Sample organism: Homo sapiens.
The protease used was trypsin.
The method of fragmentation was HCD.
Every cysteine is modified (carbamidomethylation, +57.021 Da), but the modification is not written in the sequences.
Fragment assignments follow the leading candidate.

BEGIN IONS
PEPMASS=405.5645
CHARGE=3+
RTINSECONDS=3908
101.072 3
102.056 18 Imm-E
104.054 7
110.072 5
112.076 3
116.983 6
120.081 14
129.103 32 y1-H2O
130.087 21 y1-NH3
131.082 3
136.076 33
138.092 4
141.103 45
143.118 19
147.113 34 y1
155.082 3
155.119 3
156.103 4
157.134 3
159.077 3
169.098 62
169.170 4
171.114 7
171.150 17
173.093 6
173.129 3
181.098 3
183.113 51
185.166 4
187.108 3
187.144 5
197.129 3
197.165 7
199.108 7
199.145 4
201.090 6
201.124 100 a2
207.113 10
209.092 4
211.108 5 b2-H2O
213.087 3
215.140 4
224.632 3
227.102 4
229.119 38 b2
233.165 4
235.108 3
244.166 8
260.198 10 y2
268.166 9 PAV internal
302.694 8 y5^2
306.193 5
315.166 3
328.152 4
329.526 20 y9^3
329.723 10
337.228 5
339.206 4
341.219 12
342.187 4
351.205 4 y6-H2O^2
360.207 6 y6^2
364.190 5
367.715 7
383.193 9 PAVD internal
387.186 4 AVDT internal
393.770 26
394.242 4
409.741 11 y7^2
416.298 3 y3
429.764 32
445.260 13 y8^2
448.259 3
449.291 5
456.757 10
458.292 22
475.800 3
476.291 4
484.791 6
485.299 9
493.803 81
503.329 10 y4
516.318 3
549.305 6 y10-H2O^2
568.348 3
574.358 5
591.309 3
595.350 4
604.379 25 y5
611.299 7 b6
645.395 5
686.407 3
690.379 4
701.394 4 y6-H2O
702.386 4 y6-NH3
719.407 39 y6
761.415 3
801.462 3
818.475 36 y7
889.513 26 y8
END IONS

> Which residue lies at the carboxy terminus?
The residue is lysine (K).

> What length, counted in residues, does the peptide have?
It has 11 residues.

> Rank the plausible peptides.
1) VEPAVDTSRIK, confident